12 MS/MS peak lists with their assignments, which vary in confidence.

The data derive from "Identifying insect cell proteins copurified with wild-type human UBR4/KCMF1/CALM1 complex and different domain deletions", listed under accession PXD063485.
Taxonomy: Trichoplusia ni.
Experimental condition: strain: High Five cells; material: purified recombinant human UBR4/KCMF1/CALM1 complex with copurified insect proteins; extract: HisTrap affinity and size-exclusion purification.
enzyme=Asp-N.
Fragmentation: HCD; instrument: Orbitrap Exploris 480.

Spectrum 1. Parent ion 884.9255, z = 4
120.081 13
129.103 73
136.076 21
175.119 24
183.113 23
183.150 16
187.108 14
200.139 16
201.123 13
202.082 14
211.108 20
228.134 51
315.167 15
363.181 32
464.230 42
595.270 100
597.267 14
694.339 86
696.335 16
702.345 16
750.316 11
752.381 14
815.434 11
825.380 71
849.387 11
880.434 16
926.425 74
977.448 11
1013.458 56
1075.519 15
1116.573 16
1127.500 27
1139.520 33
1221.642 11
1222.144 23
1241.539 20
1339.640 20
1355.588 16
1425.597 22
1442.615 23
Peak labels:
y6 752.381
y10 1139.520
y12 +SL 1339.640
b7 880.434
y8-H2O 977.448
y10-CH4SO 1075.519
a2 187.108
immonium F 120.081
Top hit: DVKFFENRANGQSKGFC(+57.02)VISLGSDQSIRM(+15.99)VM
Chance of being right: 55%
Runners-up: DVKFFENRANGQSKGFC(+57.02)VISLGSDQSIRMVM(+15.99) - 5%
These differ only in where the modification sits.

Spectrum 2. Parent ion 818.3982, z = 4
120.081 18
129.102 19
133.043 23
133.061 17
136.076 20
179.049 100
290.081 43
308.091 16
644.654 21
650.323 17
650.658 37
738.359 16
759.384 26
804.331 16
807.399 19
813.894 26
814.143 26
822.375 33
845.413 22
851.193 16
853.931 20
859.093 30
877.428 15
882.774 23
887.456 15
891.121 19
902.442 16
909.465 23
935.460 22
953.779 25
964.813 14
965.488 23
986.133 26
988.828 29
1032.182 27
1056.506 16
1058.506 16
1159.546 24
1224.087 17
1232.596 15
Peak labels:
y1 +C(+57.02) 179.049
y2 +E 308.091
y9 1058.506
y10 +T 1159.546
b16++ 845.413
b17++ +K 909.465
b18+++ +M 650.323
b19++ +Y 1056.506
b20+++ +T 738.359
b22++ +FS 1224.087
b23+++ +K 859.093
b26+++ +IFG 964.813
y2-H2O 290.081
parent-H2O++++ 813.894
parent-NH3++++ 814.143
immonium F 120.081
immonium C(cam) 133.043
immonium Y 136.076
b18+++ 13C 650.658
Top hit: DTATAGHGRRTQHNVSKMYTFSKIFGAEC(+57.02)
Chance of being right: 90%
Share of listed intensity explained: 53% | Protein: Kinesin-like protein KIF20B isoform X1 (LOC113499871, A0A7E5W7P1) | Location: 87-115 | Stretches of unproven order: D1-S16, F21-S22, I24-G26

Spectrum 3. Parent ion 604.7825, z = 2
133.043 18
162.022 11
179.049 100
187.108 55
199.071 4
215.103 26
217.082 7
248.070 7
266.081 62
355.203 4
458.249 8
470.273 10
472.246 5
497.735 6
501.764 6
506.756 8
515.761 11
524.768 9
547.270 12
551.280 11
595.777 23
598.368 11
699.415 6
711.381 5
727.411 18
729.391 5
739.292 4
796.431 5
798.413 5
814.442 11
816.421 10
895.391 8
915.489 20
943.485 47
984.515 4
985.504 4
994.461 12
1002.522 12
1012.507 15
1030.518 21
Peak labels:
y1 +C(+57.02) 179.049
y2 +S 266.081
y6 739.292
y7 +R 895.391
y8 +V 994.461
y8++ 497.735
y9++ +V 547.270
b2 +DV 215.103
b4 +VR 470.273
b5 +K 598.368
b6 +E 727.411
b7 +S 814.442
b8 +E 943.485
b8++ 472.246
b9 +S 1030.518
b9++ 515.761
y2-H2O 248.070
b6-H2O++ 355.203
b7-H2O 796.431
b9-H2O 1012.507
b9-H2O++ 506.756
a2 187.108
a6 699.415
a8 915.489
a9 1002.522
parent-H2O++ 595.777
internal-ES-H2O 199.071
internal-ES 217.082
immonium C(cam) 133.043
Top hit: DVVRKESESC(+57.02)
Chance of being right: 99%
Share of listed intensity explained: 88% | Protein: Tubulin beta chain (LOC113494443, A0A7E5VK44) | Location: 118-127 | Stretches of unproven order: none

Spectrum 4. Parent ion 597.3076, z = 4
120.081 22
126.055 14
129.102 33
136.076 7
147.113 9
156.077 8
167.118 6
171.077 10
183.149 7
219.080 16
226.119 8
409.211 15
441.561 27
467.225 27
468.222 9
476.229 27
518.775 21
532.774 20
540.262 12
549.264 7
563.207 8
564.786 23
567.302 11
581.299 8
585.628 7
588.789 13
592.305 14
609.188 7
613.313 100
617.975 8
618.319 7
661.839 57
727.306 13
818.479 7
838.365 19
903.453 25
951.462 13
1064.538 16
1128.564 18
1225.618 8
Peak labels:
y1 +K 147.113
y8 903.453
y10 +PQ 1128.564
y10++ 564.786
y11 +P 1225.618
y11++ 613.313
y11+++ 409.211
y12++ +P 661.839
y12+++ 441.561
b4 563.207
b6 +FK 838.365
b7 +L 951.462
b7++ 476.229
b8 +L 1064.538
b8++ 532.774
b9++ +P 581.299
y1-H2O 129.102
b7-H2O++ 467.225
a2 219.080
internal-PQ 226.119
internal-C(+57.02)RFK 592.305
immonium F 120.081
Top hit: DMC(+57.02)RFKLLPPPQPDRSVSDK
Chance of being right: 90%
Share of listed intensity explained: 75% | Protein: HECT-type E3 ubiquitin transferase (LOC113492745, A0A7E5VD20) | Location: 563-582 | Stretches of unproven order: D1-R4, F5-K6, P11-Q12, P13-D19

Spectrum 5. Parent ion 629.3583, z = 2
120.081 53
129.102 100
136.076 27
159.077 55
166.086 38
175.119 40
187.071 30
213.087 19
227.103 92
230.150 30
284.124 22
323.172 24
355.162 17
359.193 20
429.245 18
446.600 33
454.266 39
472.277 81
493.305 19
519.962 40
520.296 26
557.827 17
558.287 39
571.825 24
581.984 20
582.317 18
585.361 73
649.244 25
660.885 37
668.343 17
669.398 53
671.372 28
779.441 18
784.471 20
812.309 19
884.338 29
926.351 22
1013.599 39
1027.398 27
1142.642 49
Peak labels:
b3 +(+42.01)-STK 359.193
b4 +I 472.277
b5 +I 585.361
b10 1013.599
b11 +E 1142.642
b11++ 571.825
y2-H2O 227.103
b2-H2O 213.087
b4-H2O 454.266
Top hit: (+42.01)-STKIIKASAAEP
Chance of being right: 90%
Share of listed intensity explained: 31% | Protein: 40S ribosomal protein S7 (LOC113494209, A0A7E5VIY2) | Location: 2-13 | Stretches of unproven order: S1-K3, K6-A10

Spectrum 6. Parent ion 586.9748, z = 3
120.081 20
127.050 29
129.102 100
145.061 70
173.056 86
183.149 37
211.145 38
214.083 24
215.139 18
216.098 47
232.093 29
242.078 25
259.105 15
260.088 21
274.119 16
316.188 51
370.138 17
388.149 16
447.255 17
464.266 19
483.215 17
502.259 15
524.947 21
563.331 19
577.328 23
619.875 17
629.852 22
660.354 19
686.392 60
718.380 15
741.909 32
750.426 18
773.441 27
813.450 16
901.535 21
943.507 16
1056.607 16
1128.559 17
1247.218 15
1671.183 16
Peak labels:
y3 +PLS 316.188
y6 +KSE 660.354
y7 +I 773.441
y8 +K 901.535
y11++ +EEV 629.852
y12++ +L 686.392
y13++ +Q 750.426
b2 +DG 173.056
b3 +S 260.088
b4 +Q 388.149
y13-NH3++ 741.909
y15-H2O++ 813.450
b3-H2O 242.078
b4-H2O 370.138
b5-H2O 483.215
a2 145.061
a3 232.093
internal-PL-CO 183.149
internal-PL 211.145
internal-SQ 216.098
Top hit: DGSQLEEVKIKSEPLS
Chance of being right: 99%
Share of listed intensity explained: 60% | Protein: Zinc finger protein Xfin-like (LOC113504581, A0A7E5WRG6) | Location: 88-103 | Stretches of unproven order: D1-G2, E6-V8, K11-E13, P14-S16

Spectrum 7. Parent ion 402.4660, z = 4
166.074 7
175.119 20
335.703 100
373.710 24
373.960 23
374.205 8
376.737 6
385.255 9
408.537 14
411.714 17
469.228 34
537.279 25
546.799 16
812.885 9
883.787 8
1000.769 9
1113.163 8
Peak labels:
y1 +R 175.119
y3 +PL 385.255
y5++ +ER 335.703
y12++++ 373.710
b7++ 411.714
b8++ +D 469.228
y9-NH3++ 546.799
internal-PPARD 537.279
y12++++ 13C 373.960
Top hit: DERPPARDERPLR
Chance of being right: 90%
Share of listed intensity explained: 80% | Protein: Eukaryotic translation initiation factor 3 subunit A (LOC113502878, A0A7E5WI27) | Location: 960-972 | Stretches of unproven order: E2-R7, E9-R10, P11-L12

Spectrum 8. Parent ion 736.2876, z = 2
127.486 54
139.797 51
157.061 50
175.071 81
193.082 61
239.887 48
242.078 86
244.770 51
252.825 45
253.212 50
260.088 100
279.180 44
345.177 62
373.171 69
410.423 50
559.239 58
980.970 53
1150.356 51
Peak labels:
y2 +SS 193.082
b3 +DSG 260.088
b4 +I 373.171
b6 +DA 559.239
b3-H2O 242.078
a2 175.071
a4 345.177
Top hit: DSGIDANSQGSC(+57.02)SSS
Chance of being right: 90%
Share of listed intensity explained: 49% | Protein: Ankyrin repeat domain-containing protein 17 isoform X1 (LOC113496677, A0A7E5VUF2) | Location: 1712-1726 | Stretches of unproven order: D1-G3, D5-A6, N7-S13

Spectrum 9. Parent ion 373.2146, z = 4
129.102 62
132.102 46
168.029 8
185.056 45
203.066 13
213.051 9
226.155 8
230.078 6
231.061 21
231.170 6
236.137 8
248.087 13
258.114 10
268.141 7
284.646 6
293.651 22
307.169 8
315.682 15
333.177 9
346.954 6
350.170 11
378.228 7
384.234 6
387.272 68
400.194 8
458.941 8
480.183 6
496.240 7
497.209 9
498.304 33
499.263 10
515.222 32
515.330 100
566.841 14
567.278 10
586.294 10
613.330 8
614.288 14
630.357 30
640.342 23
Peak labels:
y3 +KGE 333.177
y4 +Y 496.240
y5 +A 567.278
y10++ 566.841
y10+++ 378.228
y13+++ +GGK 458.941
b3 +DGG 230.078
Top hit: DGGKPKIKVAYKGE
Chance of being right: 90%
Share of listed intensity explained: 8% | Stretches of unproven order: P5-V9, K12-E14

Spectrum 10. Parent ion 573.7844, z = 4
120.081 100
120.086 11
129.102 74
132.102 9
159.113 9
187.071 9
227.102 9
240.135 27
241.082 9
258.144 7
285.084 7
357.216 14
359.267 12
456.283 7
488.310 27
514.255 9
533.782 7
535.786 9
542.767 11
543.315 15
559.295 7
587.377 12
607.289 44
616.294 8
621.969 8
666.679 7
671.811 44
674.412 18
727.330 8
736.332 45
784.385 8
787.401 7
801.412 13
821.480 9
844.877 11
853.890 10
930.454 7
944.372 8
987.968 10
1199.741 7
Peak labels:
y1 +L 132.102
y3 +KV 359.267
y4 +E 488.310
y5 +V 587.377
y6 +S 674.412
y7 +F 821.480
b7 801.412
b9++ +PE 514.255
b10++ +G 542.767
b11++ +E 607.289
b12++ +E 671.811
b13++ +E 736.332
b2-NH3 227.102
b7-NH3 784.385
b13-H2O++ 727.330
b15-NH3++ 844.877
internal-GE 187.071
internal-EK-H2O 240.135
internal-EK 258.144
internal-VEK 357.216
internal-VEKV 456.283
immonium F 120.081
Top hit: DKKKDGEPEGEEEFSVEKVL
Chance of being right: 98%
Share of listed intensity explained: 68% | Protein: Heterochromatin protein 1 (LOC113503218, A0A7E5WJE2) | Location: 9-28 | Stretches of unproven order: D1-E7, P8-E9, K18-V19

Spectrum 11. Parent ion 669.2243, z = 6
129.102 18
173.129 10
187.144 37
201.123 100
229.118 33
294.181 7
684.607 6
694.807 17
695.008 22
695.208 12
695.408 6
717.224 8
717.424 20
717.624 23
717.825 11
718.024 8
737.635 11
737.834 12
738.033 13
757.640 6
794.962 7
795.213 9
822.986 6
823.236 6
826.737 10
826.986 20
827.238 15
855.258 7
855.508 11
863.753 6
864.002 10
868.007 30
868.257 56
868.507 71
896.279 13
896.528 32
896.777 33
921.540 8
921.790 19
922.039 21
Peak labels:
y2 +KF 294.181
b2 +DI 229.118
a2 201.123
Top hit: DIVTIGEC(+57.02)RPLSKTIRFNVLKVTKGKGSKKSFKKF
Chance of being right: 60%

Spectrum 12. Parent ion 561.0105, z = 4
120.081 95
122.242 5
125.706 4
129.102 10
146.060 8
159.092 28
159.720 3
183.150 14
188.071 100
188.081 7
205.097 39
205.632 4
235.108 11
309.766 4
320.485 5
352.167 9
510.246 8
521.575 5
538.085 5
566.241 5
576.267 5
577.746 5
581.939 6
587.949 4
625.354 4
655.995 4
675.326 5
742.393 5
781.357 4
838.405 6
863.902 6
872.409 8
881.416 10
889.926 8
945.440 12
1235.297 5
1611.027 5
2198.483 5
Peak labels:
y1 +W 205.097
y2 +F 352.167
b5 675.326
b12++ 781.357
b14++ +LS 881.416
b14+++ 587.949
b15++ +Q 945.440
b4-H2O 510.246
b9-NH3++ 566.241
b14-H2O++ 872.409
a2 235.108
immonium F 120.081
immonium W 159.092
Top hit: DFKHFC(+57.02)ANQEQRLSQFW
Chance of being right: 90%
Share of listed intensity explained: 50% | Protein: GATOR complex protein DEPDC5 isoform X1 (LOC113504386, A0A7E5WNV1) | Location: 1483-1499 | Stretches of unproven order: D1-F5, C6-R12, L13-S14